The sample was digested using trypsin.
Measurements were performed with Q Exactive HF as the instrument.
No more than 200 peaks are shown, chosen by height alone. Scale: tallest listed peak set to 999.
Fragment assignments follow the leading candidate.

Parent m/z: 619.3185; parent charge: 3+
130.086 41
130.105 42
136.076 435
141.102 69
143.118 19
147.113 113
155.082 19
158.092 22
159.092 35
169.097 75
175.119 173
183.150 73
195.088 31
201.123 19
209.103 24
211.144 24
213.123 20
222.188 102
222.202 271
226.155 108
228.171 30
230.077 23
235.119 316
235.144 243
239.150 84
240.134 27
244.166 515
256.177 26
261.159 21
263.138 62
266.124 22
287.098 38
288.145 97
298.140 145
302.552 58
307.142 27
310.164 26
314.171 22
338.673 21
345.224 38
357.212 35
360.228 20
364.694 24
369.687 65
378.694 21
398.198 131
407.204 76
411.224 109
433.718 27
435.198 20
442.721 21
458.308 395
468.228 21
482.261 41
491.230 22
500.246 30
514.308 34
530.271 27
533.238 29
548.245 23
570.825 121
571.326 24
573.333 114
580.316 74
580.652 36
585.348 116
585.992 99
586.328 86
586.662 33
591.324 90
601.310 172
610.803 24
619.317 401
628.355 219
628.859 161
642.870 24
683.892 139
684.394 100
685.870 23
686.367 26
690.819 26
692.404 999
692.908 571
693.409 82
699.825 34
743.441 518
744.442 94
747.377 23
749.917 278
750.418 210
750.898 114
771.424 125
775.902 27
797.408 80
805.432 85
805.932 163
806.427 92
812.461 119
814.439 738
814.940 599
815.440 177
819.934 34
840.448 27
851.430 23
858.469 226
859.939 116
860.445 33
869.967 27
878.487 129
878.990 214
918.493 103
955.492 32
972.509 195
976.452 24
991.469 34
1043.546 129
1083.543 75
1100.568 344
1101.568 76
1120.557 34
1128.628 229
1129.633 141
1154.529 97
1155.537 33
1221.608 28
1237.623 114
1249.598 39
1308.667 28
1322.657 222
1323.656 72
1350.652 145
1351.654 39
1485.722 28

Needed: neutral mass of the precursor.
Using (m/z − 1.00728) × 3, the mass is 1854.934 Da.

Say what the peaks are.
y1 +R = 175.119, y3 +AV = 345.224, y4 +I = 458.308, y5 +D = 573.333, y7 +GL = 743.441, y8 +N(+0.98) = 858.469, y9 +N = 972.509, y10 +A = 1043.546, y11 +G = 1100.568, y12 +H = 1237.623, y13 +A = 1308.667, y15++ +EL = 775.902, y17++ +PA = 859.939, b2 +HP = 235.119, b4 +AE = 435.198, b6++ +LA = 310.164, b7++ +H = 378.694, b8++ +G = 407.204, b9++ +A = 442.721, b14++ = 699.825, y1-NH3 = 158.092, y2-H2O = 256.177, y8-H2O = 840.448, y9-NH3 = 955.492, y11-NH3 = 1083.543, y12-NH3++ = 610.803, y17-NH3++ = 851.430, b3-H2O = 288.145, b5-H2O = 530.271, b6-H2O = 601.310, b7-H2O++ = 369.687, b8-H2O++ = 398.198, b9-H2O++ = 433.718, b10-NH3++ = 491.230, b11-H2O++ = 548.245, b14-H2O++ = 690.819, prec+++ = 619.317, AHG internal = 266.124, NN(+0.98)G internal = 287.098, PAE internal = 298.140, AEL internal = 314.171, PAEL internal = 411.224, PAELA internal = 482.261, y7 13C = 744.442, y17++ 13C = 860.445, y11 13C = 1101.568

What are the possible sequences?
HPAELAHGANN(+0.98)GLDIAVR [0.99]

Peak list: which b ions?
b2, b4, b6, b7, b8, b9 and b14.

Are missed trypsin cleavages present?
The peptide contains none.